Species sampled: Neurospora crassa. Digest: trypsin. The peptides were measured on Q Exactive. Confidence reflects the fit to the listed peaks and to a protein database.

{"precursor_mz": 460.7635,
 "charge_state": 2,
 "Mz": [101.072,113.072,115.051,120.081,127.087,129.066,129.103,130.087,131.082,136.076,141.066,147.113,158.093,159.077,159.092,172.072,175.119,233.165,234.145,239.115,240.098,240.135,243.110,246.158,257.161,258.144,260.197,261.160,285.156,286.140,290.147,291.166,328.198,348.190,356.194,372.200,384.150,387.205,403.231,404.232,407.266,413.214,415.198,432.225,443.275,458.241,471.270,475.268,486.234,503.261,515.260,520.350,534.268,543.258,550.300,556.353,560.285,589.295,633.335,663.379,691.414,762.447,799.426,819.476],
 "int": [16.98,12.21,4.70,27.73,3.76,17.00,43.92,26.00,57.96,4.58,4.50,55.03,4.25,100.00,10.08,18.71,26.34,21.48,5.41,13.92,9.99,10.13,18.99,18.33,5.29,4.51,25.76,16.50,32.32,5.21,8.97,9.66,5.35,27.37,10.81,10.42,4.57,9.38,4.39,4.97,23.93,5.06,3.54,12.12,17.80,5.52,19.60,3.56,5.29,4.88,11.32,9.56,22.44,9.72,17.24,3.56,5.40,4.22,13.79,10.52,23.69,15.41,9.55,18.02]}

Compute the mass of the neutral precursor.
The m/z less the proton mass (1.00728), all multiplied by 2, is 919.512 Da.

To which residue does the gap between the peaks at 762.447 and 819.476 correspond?
Difference 57.029, in line with glycine (G) (residue mass 57.021).

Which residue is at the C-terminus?
The residue is lysine (K).

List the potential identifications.
TGAGNIFIK
ID confidence: 0.99

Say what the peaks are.
120.08 immonium F | 129.10 y1-H2O | 130.09 y1-NH3 | 131.08 a2 | 141.07 b2-H2O | 147.11 y1 | 159.08 b2 | 243.11 int. AGN | 260.20 y2 | 285.16 int. GNI | 356.19 int. AGNI | 384.15 b5-NH3 | 407.27 y3 | 432.23 int. GNIF | 520.35 y4 | 691.41 y6 | 762.45 y7 | 819.48 y8